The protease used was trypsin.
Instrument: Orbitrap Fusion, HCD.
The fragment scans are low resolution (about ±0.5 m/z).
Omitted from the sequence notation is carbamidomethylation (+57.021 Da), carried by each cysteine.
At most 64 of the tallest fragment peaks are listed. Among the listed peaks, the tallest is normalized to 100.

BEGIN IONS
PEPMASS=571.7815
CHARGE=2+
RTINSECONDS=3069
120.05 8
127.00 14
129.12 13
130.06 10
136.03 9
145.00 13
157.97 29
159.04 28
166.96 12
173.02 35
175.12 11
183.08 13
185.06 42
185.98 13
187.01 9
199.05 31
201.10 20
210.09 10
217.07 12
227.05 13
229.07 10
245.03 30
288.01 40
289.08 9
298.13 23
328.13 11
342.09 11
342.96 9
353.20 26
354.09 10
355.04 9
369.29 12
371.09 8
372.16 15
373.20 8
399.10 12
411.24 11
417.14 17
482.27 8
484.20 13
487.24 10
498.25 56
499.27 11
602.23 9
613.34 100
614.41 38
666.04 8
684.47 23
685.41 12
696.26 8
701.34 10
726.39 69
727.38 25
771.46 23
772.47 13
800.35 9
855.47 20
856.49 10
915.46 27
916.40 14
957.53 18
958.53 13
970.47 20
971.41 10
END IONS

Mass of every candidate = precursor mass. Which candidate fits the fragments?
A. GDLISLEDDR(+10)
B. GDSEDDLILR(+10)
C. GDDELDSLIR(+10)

C = GDDELDSLIR(+10). Totals of matched b and y ions: 5 for A, 6 for B and 12 for C.

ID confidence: almost certain
Peaks accounted for: 613.34 (y5); 726.39 (y6); 498.25 (y4); 185.06 (y1); 288.01 (b3); 614.41 (y5 isotope); 173.02 (b2); 727.38 (y6 isotope); 298.13 (y2); 855.47 (y7); 970.47 (y8); 417.14 (b4); 145.00 (a2); 399.10 (b4-H2O); 499.27 (y4 isotope); 411.24 (y3); 971.41 (y8 isotope); 856.49 (y7 isotope)